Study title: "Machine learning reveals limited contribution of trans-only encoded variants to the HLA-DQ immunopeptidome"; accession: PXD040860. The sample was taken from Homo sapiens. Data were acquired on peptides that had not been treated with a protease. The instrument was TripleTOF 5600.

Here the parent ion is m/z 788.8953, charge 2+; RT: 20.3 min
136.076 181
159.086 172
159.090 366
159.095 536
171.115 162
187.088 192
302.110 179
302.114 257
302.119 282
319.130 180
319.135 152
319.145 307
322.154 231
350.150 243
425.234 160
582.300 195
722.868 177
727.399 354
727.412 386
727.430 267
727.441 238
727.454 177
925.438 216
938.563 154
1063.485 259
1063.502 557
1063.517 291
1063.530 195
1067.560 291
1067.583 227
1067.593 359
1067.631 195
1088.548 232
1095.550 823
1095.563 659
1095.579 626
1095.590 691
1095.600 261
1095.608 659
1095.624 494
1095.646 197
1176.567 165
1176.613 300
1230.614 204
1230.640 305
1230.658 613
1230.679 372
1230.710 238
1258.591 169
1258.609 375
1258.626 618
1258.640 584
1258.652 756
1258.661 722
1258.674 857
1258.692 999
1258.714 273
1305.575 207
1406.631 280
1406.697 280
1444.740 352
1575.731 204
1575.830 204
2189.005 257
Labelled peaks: 319.145 (y2 +WN) | 1063.502 (y9) | 1176.567 (y10 +L) | 1305.575 (y11 +E) | 1406.697 (y12 +T) | 171.115 (b2 +AV) | 727.412 (b7) | 1095.579 (b11) | 1258.640 (b12 +Y) | 1444.740 (b13 +W) | 722.868 (b13 2+) | 302.114 (y2-NH3) | 1067.593 (a11) | 1230.658 (a12) | 136.076 (imm. Y) | 159.090 (imm. W)
Putative IDs:
1. AVTELGRPAAEYWN (99%)
Modified residues: none
Error: +5.0 ppm
Matched intensity: 25%
Source protein: HLA class II histocompatibility antigen, DP beta 1 chain (HLA-DPB1, P04440)
Location: 76-89
Order taken from the database: A1-V2, G6-R7, P8-E11